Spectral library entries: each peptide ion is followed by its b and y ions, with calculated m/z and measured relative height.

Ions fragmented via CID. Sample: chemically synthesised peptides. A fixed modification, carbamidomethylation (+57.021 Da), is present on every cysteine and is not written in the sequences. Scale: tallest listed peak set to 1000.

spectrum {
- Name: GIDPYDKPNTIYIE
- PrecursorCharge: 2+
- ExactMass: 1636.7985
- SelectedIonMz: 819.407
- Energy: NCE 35
261.145 [110] <y2>,
286.140 [20] <b3>,
383.193 [20] <b4>,
424.208 [240] <y3>,
443.719 [10] <b8(2+)>,
489.269 [20] <y8(2+)>,
537.292 [60] <y4>,
546.256 [40] <b5>,
551.264 [20] <b10(2+)>,
607.806 [200] <b11(2+)>,
628.314 [20] <y10(2+)>,
638.340 [50] <y5>,
661.283 [220] <b6>,
676.840 [570] <y11(2+)>,
689.338 [990] <b12(2+)>,
734.354 [310] <y12(2+)>,
745.880 [1000] <b13(2+)>,
752.383 [40] <y6>,
789.378 [480] <b7>,
790.896 [190] <y13(2+)>,
849.435 [40] <y7>,
977.530 [60] <y8>,
1000.473 [50] <b9>,
1092.557 [60] <y9>,
1101.521 [70] <b10>,
1214.605 [780] <b11>,
1352.673 [30] <y11>,
1377.668 [410] <b12>
}

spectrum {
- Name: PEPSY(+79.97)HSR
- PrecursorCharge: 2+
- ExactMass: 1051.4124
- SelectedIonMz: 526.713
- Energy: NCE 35
227.103 [220] <b2>,
262.151 [10] <y2>,
399.210 [20] <y3>,
411.187 [20] <b4>,
413.666 [1000] <y6(2+)>,
478.187 [50] <y7(2+)>,
642.240 [40] <y4>,
654.217 [10] <b5>,
729.272 [20] <y5>,
826.324 [700] <y6>,
878.308 [20] <b7>
}

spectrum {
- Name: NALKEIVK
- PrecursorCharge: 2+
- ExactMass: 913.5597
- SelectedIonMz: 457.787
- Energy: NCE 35
147.113 [270] <y1>,
186.087 [260] <b2>,
246.181 [150] <y2>,
299.171 [340] <b3>,
308.705 [30] <y5(2+)>,
335.200 [10] <b6(2+)>,
359.265 [220] <y3>,
365.247 [280] <y6(2+)>,
384.734 [20] <b7(2+)>,
400.766 [540] <y7(2+)>,
427.266 [80] <b4>,
488.308 [430] <y4>,
556.309 [170] <b5>,
616.403 [920] <y5>,
669.393 [210] <b6>,
729.487 [1000] <y6>,
768.461 [430] <b7>,
800.524 [60] <y7>
}

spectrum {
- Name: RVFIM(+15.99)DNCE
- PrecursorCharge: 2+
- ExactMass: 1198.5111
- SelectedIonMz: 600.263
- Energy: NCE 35
256.177 [80] <b2>,
258.668 [40] <b4(2+)>,
308.091 [160] <y2>,
332.186 [20] <b5(2+)>,
389.699 [30] <b6(2+)>,
403.245 [270] <b3>,
422.134 [60] <y3>,
446.721 [120] <b7(2+)>,
516.329 [480] <b4>,
526.736 [1000] <b8(2+)>,
537.161 [300] <y4>,
663.365 [450] <b5>,
684.196 [320] <y5>,
778.392 [140] <b6>,
797.280 [200] <y6>,
892.435 [350] <b7>,
944.349 [80] <y7>,
1052.465 [290] <b8>
}

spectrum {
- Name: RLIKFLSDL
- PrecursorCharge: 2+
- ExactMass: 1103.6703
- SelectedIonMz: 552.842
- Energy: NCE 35
247.129 [90] <y2>,
270.192 [40] <b2>,
334.161 [70] <y3>,
383.277 [180] <b3>,
386.266 [90] <b6(2+)>,
418.250 [110] <y7(2+)>,
429.782 [90] <b7(2+)>,
447.245 [80] <y4>,
474.792 [80] <y8(2+)>,
487.295 [1000] <b8(2+)>,
511.371 [260] <b4>,
594.313 [50] <y5>,
658.440 [160] <b5>,
722.408 [60] <y6>,
771.524 [290] <b6>,
835.492 [20] <y7>,
858.556 [40] <b7>,
948.576 [10] <y8>,
973.583 [20] <b8>
}